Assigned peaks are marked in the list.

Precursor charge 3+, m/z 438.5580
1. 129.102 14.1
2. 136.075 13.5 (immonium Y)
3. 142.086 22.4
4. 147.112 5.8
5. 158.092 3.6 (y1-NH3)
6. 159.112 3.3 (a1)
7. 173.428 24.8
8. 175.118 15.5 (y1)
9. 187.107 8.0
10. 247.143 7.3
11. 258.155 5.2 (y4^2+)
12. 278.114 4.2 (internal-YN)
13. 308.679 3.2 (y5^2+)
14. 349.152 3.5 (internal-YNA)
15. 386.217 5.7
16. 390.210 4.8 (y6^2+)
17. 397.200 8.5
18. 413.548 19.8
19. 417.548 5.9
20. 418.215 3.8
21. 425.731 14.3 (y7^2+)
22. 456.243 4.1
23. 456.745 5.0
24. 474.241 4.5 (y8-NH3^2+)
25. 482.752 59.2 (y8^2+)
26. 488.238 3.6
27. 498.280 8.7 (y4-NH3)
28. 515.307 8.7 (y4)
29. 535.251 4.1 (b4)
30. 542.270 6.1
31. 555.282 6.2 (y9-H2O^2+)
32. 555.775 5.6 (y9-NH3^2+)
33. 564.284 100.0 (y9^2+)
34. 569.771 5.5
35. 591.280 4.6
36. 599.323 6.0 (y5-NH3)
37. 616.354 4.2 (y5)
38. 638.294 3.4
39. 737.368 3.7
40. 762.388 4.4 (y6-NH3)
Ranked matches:
- K[+58.0055]YNAYTPSRR [0.75]

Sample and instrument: Experimental condition: material: cell lysate; treatment: vehicle (DMSO); time: 4 h. Digestion was done with trypsin. Instrument of acquisition: Orbitrap Fusion.